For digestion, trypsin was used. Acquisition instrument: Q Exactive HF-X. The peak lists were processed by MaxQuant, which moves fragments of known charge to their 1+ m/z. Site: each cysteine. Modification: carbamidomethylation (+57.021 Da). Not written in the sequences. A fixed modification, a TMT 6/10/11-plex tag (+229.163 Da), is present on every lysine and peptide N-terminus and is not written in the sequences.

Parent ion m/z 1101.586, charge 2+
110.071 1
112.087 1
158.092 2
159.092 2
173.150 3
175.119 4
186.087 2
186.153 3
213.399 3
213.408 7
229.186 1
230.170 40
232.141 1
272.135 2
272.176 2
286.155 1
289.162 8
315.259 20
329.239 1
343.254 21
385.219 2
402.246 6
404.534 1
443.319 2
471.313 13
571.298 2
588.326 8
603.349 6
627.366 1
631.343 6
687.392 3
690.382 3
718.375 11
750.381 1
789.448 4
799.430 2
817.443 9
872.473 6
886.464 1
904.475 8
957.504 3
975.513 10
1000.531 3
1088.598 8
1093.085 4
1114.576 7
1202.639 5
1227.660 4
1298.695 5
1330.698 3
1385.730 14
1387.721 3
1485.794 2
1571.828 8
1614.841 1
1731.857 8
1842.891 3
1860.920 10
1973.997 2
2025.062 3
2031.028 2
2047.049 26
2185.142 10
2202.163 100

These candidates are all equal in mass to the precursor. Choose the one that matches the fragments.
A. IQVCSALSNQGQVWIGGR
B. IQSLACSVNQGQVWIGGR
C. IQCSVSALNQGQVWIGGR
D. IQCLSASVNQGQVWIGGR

Candidate C. Matched b and y ions per candidate: 19 for A, 17 for B, 26 for C and 19 for D.

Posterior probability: 99%
Labelled peaks: imm. R-NH3 = 112.087, y(1)-NH3+ = 158.092, imm. W = 159.092, y(1)+ = 175.119, int QG = 186.087, tag ion = 230.170, y(2)+ = 232.141, y(3)-NH3+ = 272.135, int VW = 286.155, y(3)+ = 289.162, a(1)+ = 315.259, b(1)+ = 343.254, y(4)-NH3+ = 385.219, y(4)+ = 402.246, a(2)+ = 443.319, b(2)+ = 471.313, y(5)-NH3+ = 571.298, y(5)+ = 588.326, a(3)+ = 603.349, b(3)+ = 631.343, y(6)+ = 687.392, a(4)+ = 690.382, b(4)+ = 718.375, a(5)+ = 789.448, b(5)-H2O+ = 799.430, b(5)+ = 817.443, y(8)+ = 872.473, b(6)-H2O+ = 886.464, b(6)+ = 904.475, b(7)-H2O+ = 957.504, b(7)+ = 975.513, y(9)+ = 1000.531, b(8)+ = 1088.598, y(10)+ = 1114.576, b(9)+ = 1202.639, y(11)+ = 1227.660, y(12)+ = 1298.695, b(10)+ = 1330.698, y(13)+ = 1385.730, b(11)+ = 1387.721, y(15)+ = 1571.828, b(13)+ = 1614.841, y(16)+ = 1731.857, y(17)-NH3+ = 1842.891, p+ = 2202.163